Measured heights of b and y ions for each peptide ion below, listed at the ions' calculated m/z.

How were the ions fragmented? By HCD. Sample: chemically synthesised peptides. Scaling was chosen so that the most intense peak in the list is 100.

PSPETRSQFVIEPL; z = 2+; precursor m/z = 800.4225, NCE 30
(1415.753) 5 <y12>
(1371.690) 40 <b12>
(1242.648) 13 <b11>
(1189.658) 1 <y10>
(1129.564) 12 <b10>
(1030.495) 5 <b9>
(883.427) 3 <b8>
(734.875) 2 <b13^2>
(686.349) 8 <b12^2>
(668.336) 2 <b6>
(621.828) 9 <b11^2>
(565.285) 24 <b10^2>
(515.751) 18 <b9^2>
(442.217) 4 <b8^2>
(411.187) 1 <b4>
(358.197) 4 <y3>
(229.155) 100 <y2>
(185.092) 11 <b2>
(132.102) 10 <y1>

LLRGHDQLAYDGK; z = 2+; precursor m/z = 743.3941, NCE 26
(1282.654) 67 <b11>
(1004.564) 33 <b9>
(692.384) 67 <b6>
(641.831) 67 <b11^2>
(319.161) 33 <y3>
(204.134) 100 <y2>

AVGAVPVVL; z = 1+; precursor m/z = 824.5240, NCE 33
(594.361) 7 <b7>
(526.360) 3 <y5>
(495.293) 11 <b6>
(427.292) 65 <y4>
(398.240) 15 <b5>
(330.239) 2 <y3>
(299.171) 100 <b4>
(231.170) 31 <y2>
(228.134) 39 <b3>
(171.113) 7 <b2>

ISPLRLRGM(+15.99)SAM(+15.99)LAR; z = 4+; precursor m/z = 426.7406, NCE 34
(599.840) 10 <b11^2>
(577.313) 10 <y5>
(564.321) 14 <b10^2>
(530.957) 100 <y14^3>
(506.276) 24 <y4>
(501.946) 67 <y13^3>
(486.936) 5 <b13^3>
(418.777) 5 <b7^2>
(359.240) 52 <y3>
(246.156) 29 <y2>
(201.123) 38 <b2>
(175.119) 62 <y1>